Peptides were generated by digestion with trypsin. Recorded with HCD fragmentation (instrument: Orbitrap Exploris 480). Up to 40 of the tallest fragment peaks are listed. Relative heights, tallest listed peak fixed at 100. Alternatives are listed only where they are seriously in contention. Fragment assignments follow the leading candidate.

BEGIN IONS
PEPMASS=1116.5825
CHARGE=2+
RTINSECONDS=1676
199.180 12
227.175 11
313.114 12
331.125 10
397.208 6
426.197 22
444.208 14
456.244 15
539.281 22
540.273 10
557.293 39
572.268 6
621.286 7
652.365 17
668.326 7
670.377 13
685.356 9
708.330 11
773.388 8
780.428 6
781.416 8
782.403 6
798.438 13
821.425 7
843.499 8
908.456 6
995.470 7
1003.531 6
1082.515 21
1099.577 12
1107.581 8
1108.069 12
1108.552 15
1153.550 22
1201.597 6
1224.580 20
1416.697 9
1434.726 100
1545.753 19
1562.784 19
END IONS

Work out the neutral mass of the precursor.
Applying (m/z − 1.00728) × 2 yields 2231.150 Da.

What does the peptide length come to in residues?
It has 21 residues.

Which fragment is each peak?
397.21	y3 +YSK
708.33	y6 +SSH
821.43	y7 +L
908.46	y8 +S
995.47	y9 +S
1082.52	y10 +S
1153.55	y11 +A
1224.58	y12 +A
1434.73	y14 +PL
1562.78	y15 +Q
227.18	b2 +LI
456.24	b4 +ND
557.29	b5 +T
670.38	b6 +I
798.44	b7 +Q
1416.70	y14-H2O
1545.75	y15-NH3
773.39	y15-NH3++
539.28	b5-H2O
540.27	b5-NH3
652.37	b6-H2O
780.43	b7-H2O
781.42	b7-NH3
199.18	a2
1107.58	p-H2O++
1108.07	p-NH3++
313.11	internal NDT-H2O
331.13	internal NDT
444.21	internal INDT

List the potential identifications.
LINDTIQPLAASSSLSSHYSK (99%)

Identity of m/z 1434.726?
That's y14 at m/z 1434.726, in other words the last 14 residues (PLAASSSLSSHYSK), charge 1+.

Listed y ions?
y3, y6, y7, y8, y9, y10, y11, y12, y14 and y15.

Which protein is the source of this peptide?
non-specific serine/threonine protein kinase (Amuc_1421, B2UKX1), residues 281 to 301.